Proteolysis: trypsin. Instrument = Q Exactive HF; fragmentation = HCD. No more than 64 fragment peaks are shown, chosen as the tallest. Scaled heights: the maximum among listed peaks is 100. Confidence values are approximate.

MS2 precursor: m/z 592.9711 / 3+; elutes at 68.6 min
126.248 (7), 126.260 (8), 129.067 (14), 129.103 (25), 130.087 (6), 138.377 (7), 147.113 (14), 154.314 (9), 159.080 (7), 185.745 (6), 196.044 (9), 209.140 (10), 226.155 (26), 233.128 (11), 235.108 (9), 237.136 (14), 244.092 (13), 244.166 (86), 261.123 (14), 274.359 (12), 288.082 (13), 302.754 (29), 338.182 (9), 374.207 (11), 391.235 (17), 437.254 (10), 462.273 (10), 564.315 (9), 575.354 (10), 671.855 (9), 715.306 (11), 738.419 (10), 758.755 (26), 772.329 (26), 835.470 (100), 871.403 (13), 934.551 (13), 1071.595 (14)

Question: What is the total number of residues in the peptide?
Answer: It has 16 residues.

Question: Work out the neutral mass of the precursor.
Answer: First m/z − 1.00728, then × 3: 1775.891 Da.

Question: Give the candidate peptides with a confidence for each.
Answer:
  AGDDFSIHVPYLAFPK | 0.99

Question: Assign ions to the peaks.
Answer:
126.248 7 ?
126.260 8 ?
129.067 14 b2
129.103 25 y1-H2O
130.087 6 y1-NH3
138.377 7 ?
147.113 14 y1
154.314 9 ?
159.080 7 ?
185.745 6 ?
196.044 9 ?
209.140 10 int. HV-CO
226.155 26 y2-H2O
233.128 11 int. PY-CO
235.108 9 int. FS
237.136 14 int. HV
244.092 13 b3
244.166 86 y2
261.123 14 int. PY
274.359 12 ?
288.082 13 int. GDD
302.754 29 ?
338.182 9 int. SIH
374.207 11 y3-NH3
391.235 17 y3
437.254 10 int. SIHV
462.273 10 y4
564.315 9 ?
575.354 10 y5
671.855 9 ?
715.306 11 ?
738.419 10 y6
758.755 26 ?
772.329 26 ?
835.470 100 y7
871.403 13 ?
934.551 13 y8
1071.595 14 y9

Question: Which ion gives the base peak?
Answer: m/z 835.470 is y7: the last 7 residues (PYLAFPK), charge 1+.